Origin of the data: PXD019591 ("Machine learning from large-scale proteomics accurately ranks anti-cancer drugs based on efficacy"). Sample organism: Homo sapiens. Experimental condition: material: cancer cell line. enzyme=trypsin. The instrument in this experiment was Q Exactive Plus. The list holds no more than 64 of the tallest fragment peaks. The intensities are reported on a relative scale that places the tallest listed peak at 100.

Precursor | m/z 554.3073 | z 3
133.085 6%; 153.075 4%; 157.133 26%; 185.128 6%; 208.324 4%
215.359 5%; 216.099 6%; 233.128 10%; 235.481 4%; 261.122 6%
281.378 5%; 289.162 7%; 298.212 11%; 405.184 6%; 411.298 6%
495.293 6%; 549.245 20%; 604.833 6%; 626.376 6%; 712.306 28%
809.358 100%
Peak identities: a2 157.133 | b2 185.128 | int(SQ) 216.099 | int(PY-CO) 233.128 | int(PY) 261.122 | y2 289.162 | b3 298.212 | y6^2+ 405.184 | b4 411.298 | y4 549.245 | y5 712.306 | y6 809.358
Top hit: ALLLSQLLPYMENR
P(correct): 99%
Mods: none | Chemical formula: C75H125N19O21S | Precursor error: -1.0 ppm | Bond coverage: 7 of 13 | Protein: Dehydrogenase/reductase SDR family member 2, mitochondrial (DHRS2, Q13268) | Position in protein: 150-163 | Neutral mass: 1659.900 Da | Stretches of unproven order: A1-L2, S5-L8, M11-E12, N13-R14